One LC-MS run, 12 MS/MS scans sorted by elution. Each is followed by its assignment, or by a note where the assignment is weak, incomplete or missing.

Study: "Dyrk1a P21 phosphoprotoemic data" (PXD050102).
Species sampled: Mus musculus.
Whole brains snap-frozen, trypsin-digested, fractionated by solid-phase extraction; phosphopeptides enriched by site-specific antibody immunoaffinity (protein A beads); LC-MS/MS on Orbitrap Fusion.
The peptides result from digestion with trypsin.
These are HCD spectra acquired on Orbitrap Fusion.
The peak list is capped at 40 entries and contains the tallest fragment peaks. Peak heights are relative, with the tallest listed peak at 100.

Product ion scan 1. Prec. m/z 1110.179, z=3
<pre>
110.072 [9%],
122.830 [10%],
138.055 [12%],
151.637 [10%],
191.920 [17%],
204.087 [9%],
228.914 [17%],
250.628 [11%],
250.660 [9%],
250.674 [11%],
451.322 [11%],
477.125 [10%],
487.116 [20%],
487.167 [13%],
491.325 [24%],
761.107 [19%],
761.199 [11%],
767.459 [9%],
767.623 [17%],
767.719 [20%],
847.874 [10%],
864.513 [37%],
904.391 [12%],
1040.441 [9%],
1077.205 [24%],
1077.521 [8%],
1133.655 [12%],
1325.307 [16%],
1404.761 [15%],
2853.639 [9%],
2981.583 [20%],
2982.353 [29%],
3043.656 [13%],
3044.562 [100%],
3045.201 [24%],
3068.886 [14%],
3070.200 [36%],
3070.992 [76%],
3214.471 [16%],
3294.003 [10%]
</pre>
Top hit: (tmtpro)-SSSS(ph)ASQSNHSC(cam)TSMPSSPATPASGTK(tmtpro) with an M+1 precursor
Match confidence: very weak, 15%
Next best: (tmtpro)-SSS(ph)SASQSNHSC(cam)TSMPSSPATPASGTK(tmtpro) with an M+1 precursor [very weak, 10%]; (tmtpro)-S(ph)SSSASQSNHSC(cam)TSMPSSPATPASGTK(tmtpro) with an M+1 precursor [very weak, 10%]; (tmtpro)-SS(ph)SSASQSNHSC(cam)TSMPSSPATPASGTK(tmtpro) with an M+1 precursor [very weak, 10%]; something unlisted [weak, 55%]
Measured neutral mass: 3327.515 Da (M+1 peak)
Annotated peaks for the first candidate: 110.072 -> immonium H | 451.322 -> y1 | 767.459 -> y5 | 847.874 -> b14-H3PO4++ | 864.513 -> y6 | 1133.655 -> y9 | 1404.761 -> y12

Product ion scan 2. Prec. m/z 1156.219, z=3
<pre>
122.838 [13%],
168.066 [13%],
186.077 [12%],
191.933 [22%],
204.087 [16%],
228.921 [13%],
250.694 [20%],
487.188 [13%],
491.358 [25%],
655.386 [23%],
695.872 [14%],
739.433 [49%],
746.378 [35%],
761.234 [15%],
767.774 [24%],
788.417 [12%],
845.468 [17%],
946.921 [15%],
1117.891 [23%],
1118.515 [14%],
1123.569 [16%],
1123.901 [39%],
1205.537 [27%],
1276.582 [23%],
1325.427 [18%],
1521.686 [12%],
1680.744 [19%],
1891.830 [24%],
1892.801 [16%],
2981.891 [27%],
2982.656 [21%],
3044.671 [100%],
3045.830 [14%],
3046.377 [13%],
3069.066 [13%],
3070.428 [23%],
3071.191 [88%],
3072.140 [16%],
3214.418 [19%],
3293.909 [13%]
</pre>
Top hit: (tmtpro)-K(tmtpro)LSSSES(ph)PAPDTGSSAASGEADTSRPGTQ
Match confidence: weak, 55%
Next best: (tmtpro)-K(tmtpro)LSSS(ph)ESPAPDTGSSAASGEADTSRPGTQ [very weak, 10%]; (tmtpro)-K(tmtpro)LSS(ph)SESPAPDTGSSAASGEADTSRPGTQ [very weak, 10%]; (tmtpro)-K(tmtpro)LS(ph)SSESPAPDTGSSAASGEADTSRPGTQ [very weak, 10%]
Taxon: Mus musculus | Measured neutral mass: 3465.635 Da
Annotated peaks for the first candidate: 655.386 -> b7-H3PO4++ | 695.872 -> b7-NH3++ | 739.433 -> b9-H3PO4++ | 746.378 -> y7 | 788.417 -> b9++ | 845.468 -> b11-H3PO4++ | 1118.515 -> y11 | 1123.569 -> precursor-H3PO4+++ | 1123.901 -> precursor-H3PO4+++ isotope | 1205.537 -> y12 | 1276.582 -> y13 | 1521.686 -> y16 | 1891.830 -> y20

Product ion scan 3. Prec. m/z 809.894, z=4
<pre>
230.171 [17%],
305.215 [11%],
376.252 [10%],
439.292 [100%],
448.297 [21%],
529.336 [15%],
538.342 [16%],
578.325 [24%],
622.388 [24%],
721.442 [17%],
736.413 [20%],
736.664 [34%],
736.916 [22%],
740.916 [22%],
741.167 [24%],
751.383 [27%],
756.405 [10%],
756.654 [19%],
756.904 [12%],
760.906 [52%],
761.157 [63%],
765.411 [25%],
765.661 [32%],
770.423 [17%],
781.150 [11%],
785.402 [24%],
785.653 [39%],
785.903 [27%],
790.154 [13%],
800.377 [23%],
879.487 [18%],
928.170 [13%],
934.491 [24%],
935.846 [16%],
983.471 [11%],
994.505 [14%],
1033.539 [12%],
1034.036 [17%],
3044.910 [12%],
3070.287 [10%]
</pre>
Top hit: (tmtpro)-AK(tmtpro)S(ph)PTPSLS(ph)PARNS(ph)DQEGGGK(tmtpro)
Match confidence: weak, 50%
Next best: (tmtpro)-AK(tmtpro)SPT(ph)PSLS(ph)PARNS(ph)DQEGGGK(tmtpro) [very weak, 30%]; something unlisted [very weak, 20%]
Measured neutral mass: 3235.547 Da
Annotated peaks for the first candidate: 305.215 -> intact tag | 376.252 -> b1 | 439.292 -> b3-H3PO4++ | 538.342 -> b5-H3PO4++ | 578.325 -> b5-H2O++ | 622.388 -> y4 | 751.383 -> y12-H3PO4++ | 770.423 -> b9-H3PO4++ | 785.402 -> precursor-H3PO4++++ | 785.653 -> precursor-H3PO4++++ isotope | 785.903 -> precursor-H3PO4++++ 2nd isotope | 800.377 -> y12++ | 879.487 -> y6 | 983.471 -> y16-H3PO4++ | 994.505 -> y7

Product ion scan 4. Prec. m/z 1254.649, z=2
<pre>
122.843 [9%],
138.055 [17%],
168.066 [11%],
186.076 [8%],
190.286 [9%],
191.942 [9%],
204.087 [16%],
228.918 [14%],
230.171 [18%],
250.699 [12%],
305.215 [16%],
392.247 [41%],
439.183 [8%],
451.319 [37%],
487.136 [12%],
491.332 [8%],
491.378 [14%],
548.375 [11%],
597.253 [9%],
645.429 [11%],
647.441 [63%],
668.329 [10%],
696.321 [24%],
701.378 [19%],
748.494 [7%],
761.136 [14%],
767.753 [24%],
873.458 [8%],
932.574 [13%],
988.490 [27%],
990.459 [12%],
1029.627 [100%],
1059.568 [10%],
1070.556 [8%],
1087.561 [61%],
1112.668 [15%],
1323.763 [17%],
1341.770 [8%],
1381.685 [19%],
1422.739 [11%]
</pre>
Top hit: (tmtpro)-SPPDQSAVPNT(ph)PPSTPVK(tmtpro) with an M+1 precursor
Match confidence: weak, 55%
Next best: (tmtpro)-SPPDQ(deam)S(ph)AVPNTPPSTPVK(tmtpro) [very weak, 25%]; (tmtpro)-SPPDQS(ph)AVPNTPPSTPVK(tmtpro) with an M+1 precursor [very weak, 15%]
Taxon: Mus musculus | Measured neutral mass: 2507.283 Da (M+1 peak)
Annotated peaks for the first candidate: 305.215 -> intact tag | 392.247 -> b1 | 451.319 -> y1 | 647.441 -> y3 | 701.378 -> b4 | 748.494 -> y4 | 932.574 -> y6 | 1029.627 -> y7 | 1112.668 -> y8-H3PO4 | 1323.763 -> y10-H3PO4

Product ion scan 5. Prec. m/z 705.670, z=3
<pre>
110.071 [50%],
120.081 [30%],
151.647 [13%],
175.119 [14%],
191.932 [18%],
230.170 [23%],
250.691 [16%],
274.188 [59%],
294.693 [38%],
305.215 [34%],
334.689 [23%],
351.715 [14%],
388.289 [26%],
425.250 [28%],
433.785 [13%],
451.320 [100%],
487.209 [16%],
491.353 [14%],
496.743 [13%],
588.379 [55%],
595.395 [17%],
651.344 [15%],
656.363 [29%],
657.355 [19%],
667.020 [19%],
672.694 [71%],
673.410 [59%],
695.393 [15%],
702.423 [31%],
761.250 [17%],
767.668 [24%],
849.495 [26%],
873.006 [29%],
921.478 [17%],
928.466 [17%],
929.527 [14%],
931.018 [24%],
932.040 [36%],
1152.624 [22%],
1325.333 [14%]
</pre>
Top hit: (tmtpro)-SS(ph)M(ox)EMEGIFNHK(tmtpro) with an M+1 precursor
Match confidence: very weak, 20%
Next best: (tmtpro)-S(ph)SM(ox)EMEGIFNHK(tmtpro) with an M+1 precursor [very weak, 15%]; (tmtpro)-S(ph)SMEM(ox)EGIFNHK(tmtpro) with an M+1 precursor [very weak, 10%]; something unlisted [weak, 55%]
Measured neutral mass: 2113.988 Da (M+1 peak)
Annotated peaks for the first candidate: 110.071 -> immonium H | 120.081 -> immonium F | 294.693 -> y2++ | 305.215 -> intact tag | 351.715 -> y3++ | 425.250 -> y4++ | 451.320 -> y1 | 588.379 -> y2 | 702.423 -> y3 | 849.495 -> y4

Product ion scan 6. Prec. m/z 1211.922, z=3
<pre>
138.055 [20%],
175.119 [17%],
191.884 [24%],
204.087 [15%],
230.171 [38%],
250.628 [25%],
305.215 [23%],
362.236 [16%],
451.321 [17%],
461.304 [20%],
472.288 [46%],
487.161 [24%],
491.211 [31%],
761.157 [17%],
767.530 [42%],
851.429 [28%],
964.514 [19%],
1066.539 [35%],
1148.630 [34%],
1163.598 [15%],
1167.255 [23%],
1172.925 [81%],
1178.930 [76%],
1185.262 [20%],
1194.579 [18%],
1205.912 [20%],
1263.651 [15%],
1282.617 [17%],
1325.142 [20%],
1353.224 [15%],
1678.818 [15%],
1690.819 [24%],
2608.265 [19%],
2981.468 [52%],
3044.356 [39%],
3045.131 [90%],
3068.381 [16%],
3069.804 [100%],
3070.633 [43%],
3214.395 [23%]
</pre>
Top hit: (tmtpro)-GVTSNTSDSESSS(ph)K(tmtpro)GQEDAILSYEPVTR with an M+1 precursor
Match confidence: very weak, 30%
Next best: (tmtpro)-GVTSNTSDSESS(ph)SK(tmtpro)GQEDAILSYEPVTR with an M+1 precursor [very weak, 30%]; (tmtpro)-GVTSNTSDSES(ph)SSK(tmtpro)GQEDAILSYEPVTR with an M+1 precursor [very weak, 15%]; something unlisted [very weak, 25%]
Measured neutral mass: 3632.744 Da (M+1 peak)
Annotated peaks for the first candidate: 175.119 -> y1 | 305.215 -> intact tag | 362.236 -> b1 | 461.304 -> b2 | 472.288 -> y4 | 851.429 -> y7 | 964.514 -> y8 | 1066.539 -> b8 | 1148.630 -> y10 | 1178.930 -> precursor-H3PO4+++ | 1205.912 -> precursor-NH3+++ | 1263.651 -> y11 | 1282.617 -> b10

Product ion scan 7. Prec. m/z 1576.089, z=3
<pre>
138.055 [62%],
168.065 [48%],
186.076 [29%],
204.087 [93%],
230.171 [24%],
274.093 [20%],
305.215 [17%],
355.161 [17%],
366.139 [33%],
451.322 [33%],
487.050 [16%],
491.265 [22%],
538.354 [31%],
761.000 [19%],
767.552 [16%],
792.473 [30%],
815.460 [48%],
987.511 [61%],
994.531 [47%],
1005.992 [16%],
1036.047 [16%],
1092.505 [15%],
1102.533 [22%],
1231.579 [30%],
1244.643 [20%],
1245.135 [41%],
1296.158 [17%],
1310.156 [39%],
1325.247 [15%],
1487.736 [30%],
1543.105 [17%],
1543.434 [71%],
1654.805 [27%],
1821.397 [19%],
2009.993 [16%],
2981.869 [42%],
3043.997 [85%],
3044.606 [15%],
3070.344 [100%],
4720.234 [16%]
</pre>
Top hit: (tmtpro)-RYVS(ph)SDGTEK(tmtpro)EEVTMQGMPQ(deam)EPVNIEDGDNYSK(tmtpro)
Match confidence: moderate, 75%
Next best: (tmtpro)-RYVS(ph)SDGTEK(tmtpro)EEVTMQGMPQEPVNIEDGDNYSK(tmtpro) with an M+1 precursor [very weak, 10%]; something unlisted [very weak, 15%]
Taxon: Mus musculus | Measured neutral mass: 4725.245 Da
Annotated peaks for the first candidate: 305.215 -> intact tag | 451.322 -> y1 | 538.354 -> y2 | 792.473 -> b4-H3PO4 | 815.460 -> y4 | 987.511 -> y6 | 994.531 -> b6-H3PO4 | 1036.047 -> b13-H3PO4++ | 1092.505 -> b6 | 1102.533 -> y7 | 1231.579 -> y8 | 1244.643 -> b17-H3PO4++ | 1245.135 -> b17-H3PO4++ isotope | 1310.156 -> b18-H3PO4++ | 1487.736 -> b21-H3PO4++ | 1543.434 -> precursor-H3PO4+++ | 1821.397 -> b27-H3PO4++

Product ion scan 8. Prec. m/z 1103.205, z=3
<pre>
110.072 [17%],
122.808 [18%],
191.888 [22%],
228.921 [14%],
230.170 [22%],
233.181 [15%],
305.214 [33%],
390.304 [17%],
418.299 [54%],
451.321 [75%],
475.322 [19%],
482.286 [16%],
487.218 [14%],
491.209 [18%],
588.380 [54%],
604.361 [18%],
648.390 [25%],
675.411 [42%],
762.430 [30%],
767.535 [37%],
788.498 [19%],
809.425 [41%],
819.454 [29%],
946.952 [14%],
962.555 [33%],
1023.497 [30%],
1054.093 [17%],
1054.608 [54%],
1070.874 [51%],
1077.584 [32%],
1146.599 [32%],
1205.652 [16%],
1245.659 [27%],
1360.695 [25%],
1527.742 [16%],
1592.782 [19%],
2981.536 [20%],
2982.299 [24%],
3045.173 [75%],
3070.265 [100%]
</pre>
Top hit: (tmtpro)-ITENGPTEVDYS(ph)PSDIQDSSLSHK(tmtpro)
Match confidence: strong, 95%
Share of listed intensity explained: 50% | Taxon: Mus musculus | Measured neutral mass: 3306.593 Da | Order not fixed by the main ion series: T2-E3, P6-E8, Y11-S12, P13-I16
Annotated peaks: 110.072 -> immonium H | 305.214 -> intact tag | 390.304 -> a1 | 418.299 -> b1 | 451.321 -> y1 | 588.380 -> y2 | 648.390 -> b3 | 675.411 -> y3 | 762.430 -> b4 | 788.498 -> y4 | 809.425 -> y12++ | 819.454 -> b5 | 962.555 -> y6 | 1077.584 -> y7 | 1146.599 -> b8 | 1205.652 -> y8 | 1245.659 -> b9 | 1360.695 -> b10 | 1592.782 -> b12-H3PO4

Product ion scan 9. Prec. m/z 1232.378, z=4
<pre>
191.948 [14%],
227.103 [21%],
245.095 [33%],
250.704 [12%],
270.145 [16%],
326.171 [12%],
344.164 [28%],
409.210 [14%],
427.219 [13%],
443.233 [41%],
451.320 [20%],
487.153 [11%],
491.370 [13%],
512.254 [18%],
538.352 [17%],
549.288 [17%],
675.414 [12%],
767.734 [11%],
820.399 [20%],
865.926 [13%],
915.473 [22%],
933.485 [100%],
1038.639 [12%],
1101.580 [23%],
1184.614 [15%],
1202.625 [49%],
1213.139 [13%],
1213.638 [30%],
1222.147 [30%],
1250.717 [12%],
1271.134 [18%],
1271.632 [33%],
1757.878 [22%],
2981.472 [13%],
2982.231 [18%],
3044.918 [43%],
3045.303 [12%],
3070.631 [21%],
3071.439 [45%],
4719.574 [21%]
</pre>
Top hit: (tmtpro)-DEPSSLPATPEVTEPM(ox)VVSVPSLES(ph)PSLPESSPN(deam)HILHSK(tmtpro)
Match confidence: strong, 90%
Share of listed intensity explained: 65% | Taxon: Mus musculus | Measured neutral mass: 4925.483 Da | Order not fixed by the main ion series: D1-E2, P3-S5, P7-A8, P10-E14, P15-V20, P21-S32, P33-N34, H35-L37
Annotated peaks: 227.103 -> internal EP | 245.095 -> internal PM(ox) | 270.145 -> internal PAT | 326.171 -> internal PEV | 344.164 -> internal PM(ox)V | 427.219 -> internal TPEV | 443.233 -> internal PM(ox)VV | 451.320 -> y1 | 538.352 -> y2 | 549.288 -> b2 | 675.414 -> y3 | 820.399 -> b5 | 915.473 -> b6-H2O | 933.485 -> b6 | 1038.639 -> y6 | 1101.580 -> b8 | 1184.614 -> b9-H2O | 1202.625 -> b9 | 1222.147 -> y20-H3PO4++ | 1250.717 -> y8 | 1271.134 -> y20++ | 1271.632 -> y20++ isotope | 1757.878 -> b14

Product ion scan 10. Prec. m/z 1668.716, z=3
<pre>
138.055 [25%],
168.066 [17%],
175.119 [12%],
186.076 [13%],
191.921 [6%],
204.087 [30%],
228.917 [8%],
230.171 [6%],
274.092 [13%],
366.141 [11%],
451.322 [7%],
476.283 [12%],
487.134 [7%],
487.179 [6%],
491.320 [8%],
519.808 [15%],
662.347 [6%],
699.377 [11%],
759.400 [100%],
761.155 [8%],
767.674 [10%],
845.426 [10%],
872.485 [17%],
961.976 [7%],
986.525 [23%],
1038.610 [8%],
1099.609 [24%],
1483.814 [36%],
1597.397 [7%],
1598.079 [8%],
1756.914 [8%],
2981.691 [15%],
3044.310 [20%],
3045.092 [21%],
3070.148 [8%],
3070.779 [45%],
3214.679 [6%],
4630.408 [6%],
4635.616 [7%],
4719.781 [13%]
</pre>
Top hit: (tmtpro)-GEK(tmtpro)DETEYEYS(ph)GS(ph)EEEEEENDSGEPSSILNLPGESTLR with an M+1 precursor
Match confidence: very weak, 30%
Next best: (tmtpro)-GEK(tmtpro)DETEYEYS(ph)GS(ph)EEEEEEN(deam)DSGEPSSILNLPGESTLR [very weak, 20%]; (tmtpro)-GEK(tmtpro)DETEYEY(ph)SGS(ph)EEEEEENDSGEPSSILNLPGESTLR with an M+1 precursor [very weak, 15%]; (tmtpro)-GEK(tmtpro)DETEYEY(ph)S(ph)GSEEEEEENDSGEPSSILNLPGESTLR with an M+1 precursor [very weak, 15%]; something unlisted [very weak, 20%]
Measured neutral mass: 5003.126 Da (M+1 peak)
Annotated peaks for the first candidate: 175.119 -> y1 | 476.283 -> y4 | 519.808 -> b4++ | 662.347 -> y6 | 699.377 -> b7++ | 759.400 -> y7 | 845.426 -> b9++ | 872.485 -> y8 | 986.525 -> y9 | 1038.610 -> b4 | 1099.609 -> y10 | 1483.814 -> y14 | 1756.914 -> y17

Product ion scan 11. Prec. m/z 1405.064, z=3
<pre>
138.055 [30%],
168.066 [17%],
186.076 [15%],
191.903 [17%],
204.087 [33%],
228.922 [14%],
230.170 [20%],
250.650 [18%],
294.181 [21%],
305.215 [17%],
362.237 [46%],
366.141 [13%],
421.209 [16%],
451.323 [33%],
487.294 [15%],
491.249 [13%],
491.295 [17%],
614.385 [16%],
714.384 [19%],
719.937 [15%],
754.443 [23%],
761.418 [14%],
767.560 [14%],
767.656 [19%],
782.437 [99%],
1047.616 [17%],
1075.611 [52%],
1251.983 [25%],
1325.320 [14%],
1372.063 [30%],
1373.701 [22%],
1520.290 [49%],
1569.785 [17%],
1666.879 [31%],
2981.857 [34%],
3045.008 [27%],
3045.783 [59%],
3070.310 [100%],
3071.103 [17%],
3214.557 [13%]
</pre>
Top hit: (tmtpro)-GPPPEPPVPPVPGVS(ph)EDEAGGPGSADRAEIELLYK(tmtpro) with an M+1 precursor
Match confidence: very weak, 30%
Next best: (tmtpro)-GPPPEPPVPPVPGVSEDEAGGPGS(ph)ADRAEIELLYK(tmtpro) with an M+1 precursor [very weak, 25%]; something unlisted [weak, 45%]
Measured neutral mass: 4212.170 Da (M+1 peak)
Annotated peaks for the first candidate: 294.181 -> internal PPV | 305.215 -> intact tag | 362.237 -> b1 | 421.209 -> internal PPPE | 451.323 -> y1 | 614.385 -> y2 | 719.937 -> y9++ | 754.443 -> a5 | 782.437 -> b5 | 1047.616 -> a8 | 1075.611 -> b8 | 1372.063 -> precursor-H3PO4+++ | 1373.701 -> y24-H3PO4++ | 1520.290 -> y27-H3PO4++ | 1666.879 -> y30-H3PO4++

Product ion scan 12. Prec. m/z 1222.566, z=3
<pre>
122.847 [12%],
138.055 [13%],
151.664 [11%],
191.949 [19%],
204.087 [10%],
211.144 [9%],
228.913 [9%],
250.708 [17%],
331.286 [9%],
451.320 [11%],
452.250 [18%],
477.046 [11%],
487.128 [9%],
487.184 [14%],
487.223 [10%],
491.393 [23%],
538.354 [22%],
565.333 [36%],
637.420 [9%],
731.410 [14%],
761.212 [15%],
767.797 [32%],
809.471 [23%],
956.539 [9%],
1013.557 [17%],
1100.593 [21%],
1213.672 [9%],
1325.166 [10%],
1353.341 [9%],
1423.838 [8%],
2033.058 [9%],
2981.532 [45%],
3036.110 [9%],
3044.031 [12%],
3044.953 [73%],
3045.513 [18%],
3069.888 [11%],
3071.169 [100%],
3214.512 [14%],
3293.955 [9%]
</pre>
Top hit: (tmtpro)-M(ox)IPS(ph)PPEDDEEEDNDEPLLSGFGDVSK(tmtpro)
Match confidence: strong, 90%
Share of listed intensity explained: 25% | Taxon: Mus musculus | Measured neutral mass: 3664.676 Da | Order not fixed by the main ion series: P3-L18, G23-D24
Annotated peaks: 451.320 -> y1 | 452.250 -> b1 | 538.354 -> y2 | 565.333 -> b2 | 637.420 -> y3 | 731.410 -> b4-H3PO4 | 809.471 -> y5 | 956.539 -> y6 | 1013.557 -> y7 | 1100.593 -> y8 | 1213.672 -> y9